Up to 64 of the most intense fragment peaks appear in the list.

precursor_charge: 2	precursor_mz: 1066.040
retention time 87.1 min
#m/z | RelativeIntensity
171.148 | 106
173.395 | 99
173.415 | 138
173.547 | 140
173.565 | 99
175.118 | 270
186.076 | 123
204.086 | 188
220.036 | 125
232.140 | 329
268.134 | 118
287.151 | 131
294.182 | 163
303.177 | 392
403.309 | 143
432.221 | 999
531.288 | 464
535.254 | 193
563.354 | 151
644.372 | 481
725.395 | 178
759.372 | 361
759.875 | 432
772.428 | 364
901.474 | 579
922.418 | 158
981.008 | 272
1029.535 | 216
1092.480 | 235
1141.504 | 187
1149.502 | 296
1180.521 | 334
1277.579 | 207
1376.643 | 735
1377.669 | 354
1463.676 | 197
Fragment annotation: 175.118 (y1+) | 232.140 (y2+) | 303.177 (y3+) | 432.221 (y4+) | 531.288 (y5+) | 644.372 (y6+) | 772.428 (y7+) | 901.474 (y8+) | 1029.535 (y9+) | 1180.521 (y10+) | 1376.643 (y12+) | 1463.676 (y13+) | 563.354 (b6-H2O+) | 171.148 (a2+)
Leading candidate: VVAPTISSPVC(triox)QEQLVEAGR
Assignment confidence: 90%
Could also be: n/a
Chemical formula: C89H151N25O33S
Share of listed intensity explained: 56%
Bond coverage: 12 of 19
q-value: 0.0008
Neutral mass: 2130.065 Da

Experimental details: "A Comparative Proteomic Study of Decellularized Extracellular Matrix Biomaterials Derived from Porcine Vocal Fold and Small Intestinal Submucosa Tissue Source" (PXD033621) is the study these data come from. Taxon: Sus scrofa. The sample: material: small intestinal submucosa; treatment: decellularized (commercial). Digestion of the proteins employed trypsin. Acquisition was done on Orbitrap Fusion.